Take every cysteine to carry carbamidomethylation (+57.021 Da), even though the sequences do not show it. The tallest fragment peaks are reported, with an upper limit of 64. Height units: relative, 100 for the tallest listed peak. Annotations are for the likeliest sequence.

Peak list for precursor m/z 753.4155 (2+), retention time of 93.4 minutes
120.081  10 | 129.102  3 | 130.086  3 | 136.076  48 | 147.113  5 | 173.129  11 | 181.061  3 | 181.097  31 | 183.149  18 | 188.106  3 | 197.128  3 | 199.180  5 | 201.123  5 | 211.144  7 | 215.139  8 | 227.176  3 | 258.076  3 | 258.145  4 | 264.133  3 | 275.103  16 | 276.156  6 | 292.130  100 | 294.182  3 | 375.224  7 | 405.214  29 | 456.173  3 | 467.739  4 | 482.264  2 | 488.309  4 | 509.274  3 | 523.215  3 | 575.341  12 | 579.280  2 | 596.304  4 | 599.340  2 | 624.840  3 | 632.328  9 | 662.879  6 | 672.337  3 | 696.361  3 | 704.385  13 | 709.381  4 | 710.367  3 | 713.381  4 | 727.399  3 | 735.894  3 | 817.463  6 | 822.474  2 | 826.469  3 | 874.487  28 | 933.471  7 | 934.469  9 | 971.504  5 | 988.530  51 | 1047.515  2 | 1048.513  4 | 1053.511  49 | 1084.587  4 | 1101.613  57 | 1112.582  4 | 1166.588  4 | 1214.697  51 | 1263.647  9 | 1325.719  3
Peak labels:
- 147.113: y1
- 276.156: y2
- 375.224: y3
- 488.309: y4
- 575.341: y5
- 704.385: y6
- 817.463: y7
- 874.487: y8
- 988.530: y9
- 1101.613: y10
- 1214.697: y11
- 292.130: b2
- 405.214: b3
- 129.102: y1-H2O
- 130.086: y1-NH3
- 258.145: y2-H2O
- 971.504: y9-NH3
- 1084.587: y10-NH3
- 599.340: y11-NH3²⁺
- 1325.719: y12-NH3
- 662.879: y12-H2O²⁺
- 275.103: b2-NH3
- 672.337: b6-NH3
- 264.133: a2
- 173.129: SL-CO internal
- 199.180: II-CO internal
- 201.123: SL internal
- 227.176: II internal
- 136.076: immonium Y
What it could be: {"YQIINGLESLVEK": "confident"}
Mods: none
Formula: C68H112N16O22
Theoretical neutral mass: 1504.8137 Da
Precursor mass error: +1.8 ppm
Share of listed intensity explained: 68%
Backbone bonds with an ion: 11 of 12
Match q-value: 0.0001
From protein: Retention in endoplasmic reticulum protein 1 (KIW84_057145, A0A9D5ANF8)
Taxon: Pisum sativum
Residues whose order the peaks leave open: Y1-Q2

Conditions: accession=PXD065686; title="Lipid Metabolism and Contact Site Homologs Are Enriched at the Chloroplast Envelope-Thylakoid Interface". Sample from Lathyrus oleraceus. The digest was prepared with trypsin. Recorded on Orbitrap Eclipse.